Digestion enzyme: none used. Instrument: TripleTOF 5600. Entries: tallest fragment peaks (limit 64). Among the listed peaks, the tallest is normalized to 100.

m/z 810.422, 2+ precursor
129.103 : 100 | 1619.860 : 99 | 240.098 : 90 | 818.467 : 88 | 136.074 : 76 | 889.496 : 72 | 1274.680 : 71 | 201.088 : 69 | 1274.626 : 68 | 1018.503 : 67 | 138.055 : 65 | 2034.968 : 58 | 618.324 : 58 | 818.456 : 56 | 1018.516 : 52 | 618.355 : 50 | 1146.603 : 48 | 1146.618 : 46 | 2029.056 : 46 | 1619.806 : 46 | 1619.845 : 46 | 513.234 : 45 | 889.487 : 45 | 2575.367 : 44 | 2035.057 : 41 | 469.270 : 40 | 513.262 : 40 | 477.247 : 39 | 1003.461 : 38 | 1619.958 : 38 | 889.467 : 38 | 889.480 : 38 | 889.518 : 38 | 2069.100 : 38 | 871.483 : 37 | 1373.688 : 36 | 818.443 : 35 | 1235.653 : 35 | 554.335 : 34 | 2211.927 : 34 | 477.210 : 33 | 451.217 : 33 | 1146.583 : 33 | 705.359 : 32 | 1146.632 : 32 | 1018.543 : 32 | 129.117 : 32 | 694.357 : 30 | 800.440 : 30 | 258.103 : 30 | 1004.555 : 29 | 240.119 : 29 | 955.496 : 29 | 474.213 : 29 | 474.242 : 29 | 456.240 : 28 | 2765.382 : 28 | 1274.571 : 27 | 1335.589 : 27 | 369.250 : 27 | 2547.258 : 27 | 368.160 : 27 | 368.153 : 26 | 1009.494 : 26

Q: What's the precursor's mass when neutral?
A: The m/z less the proton mass (1.00728), all multiplied by 2, is 1618.829 Da.

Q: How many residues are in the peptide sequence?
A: The peptide has 15 residues.

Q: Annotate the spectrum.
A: 1274.626 is b12 | 618.324 is b6 | 1018.516 is b10 | 889.480 is b9 | 871.483 is b9-H2O | 1373.688 is y12-NH3 | 818.443 is b8 | 1146.583 is b11 | 705.359 is b7 | 694.357 is b13^2 | 800.440 is b8-H2O | 456.240 is y4-H2O

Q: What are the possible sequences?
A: ATGKM[+15.9949]LSLAEQQLVD
P(correct): 99%
Next best: none found

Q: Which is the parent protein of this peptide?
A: Pro-cathepsin H (CTSH, P09668), residues 157 to 171.

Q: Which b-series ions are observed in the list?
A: b6, b7, b8, b9, b10, b11, b12 and b13.

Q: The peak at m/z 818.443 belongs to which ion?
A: m/z 818.443 = b8; the first 8 residues (ATGKMLSL), charge 1+.